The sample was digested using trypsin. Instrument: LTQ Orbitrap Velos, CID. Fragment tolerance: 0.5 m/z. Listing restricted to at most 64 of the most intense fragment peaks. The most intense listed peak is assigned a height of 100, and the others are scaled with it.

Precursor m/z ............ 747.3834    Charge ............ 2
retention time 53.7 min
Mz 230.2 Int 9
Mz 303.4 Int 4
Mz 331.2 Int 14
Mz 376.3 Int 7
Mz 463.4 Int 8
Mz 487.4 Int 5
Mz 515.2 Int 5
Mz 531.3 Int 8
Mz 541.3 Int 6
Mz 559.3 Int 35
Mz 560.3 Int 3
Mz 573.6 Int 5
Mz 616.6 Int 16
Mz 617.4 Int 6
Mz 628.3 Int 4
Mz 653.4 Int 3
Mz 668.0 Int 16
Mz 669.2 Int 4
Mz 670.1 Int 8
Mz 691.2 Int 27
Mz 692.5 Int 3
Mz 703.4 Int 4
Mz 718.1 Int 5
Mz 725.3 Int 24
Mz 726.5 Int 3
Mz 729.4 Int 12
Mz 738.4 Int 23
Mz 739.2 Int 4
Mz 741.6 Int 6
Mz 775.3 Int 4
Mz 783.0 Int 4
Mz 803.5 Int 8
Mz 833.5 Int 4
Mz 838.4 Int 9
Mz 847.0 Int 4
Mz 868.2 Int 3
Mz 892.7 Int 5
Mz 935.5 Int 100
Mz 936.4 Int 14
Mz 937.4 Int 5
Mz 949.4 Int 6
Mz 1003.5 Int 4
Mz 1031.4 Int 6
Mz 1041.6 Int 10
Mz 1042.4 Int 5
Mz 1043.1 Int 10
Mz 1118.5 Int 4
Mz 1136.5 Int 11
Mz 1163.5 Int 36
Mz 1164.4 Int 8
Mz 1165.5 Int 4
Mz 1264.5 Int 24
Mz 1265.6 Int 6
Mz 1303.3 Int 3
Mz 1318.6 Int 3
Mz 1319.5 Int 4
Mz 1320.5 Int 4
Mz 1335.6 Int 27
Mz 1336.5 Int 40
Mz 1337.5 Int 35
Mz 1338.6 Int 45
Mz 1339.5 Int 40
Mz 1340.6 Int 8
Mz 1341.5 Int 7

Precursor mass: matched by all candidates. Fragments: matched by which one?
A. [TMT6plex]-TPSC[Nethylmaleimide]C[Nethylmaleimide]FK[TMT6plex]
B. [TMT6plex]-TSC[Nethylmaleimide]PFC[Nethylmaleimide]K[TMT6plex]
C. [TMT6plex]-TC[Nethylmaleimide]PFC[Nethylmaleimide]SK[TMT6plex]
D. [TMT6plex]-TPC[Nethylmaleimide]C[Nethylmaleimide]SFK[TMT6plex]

C, [TMT6plex]-TC[Nethylmaleimide]PFC[Nethylmaleimide]SK[TMT6plex]. Ion types: b and y; matched: 5 for A, 4 for B, 11 for C and 5 for D.

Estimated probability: 0.99
Peak annotations:
935.5 → y5
1163.5 → y6
559.3 → b2
691.2 → y3
738.4 → precursor-H2O++
331.2 → b1
936.4 → y5 isotope
838.4 → y4
531.3 → a2
1164.4 → y6 isotope
463.4 → y2
803.5 → b4
376.3 → y1
541.3 → b2-H2O
1031.4 → b5
628.3 → a3
1118.5 → b6
1003.5 → a5
775.3 → a4
560.3 → b2 isotope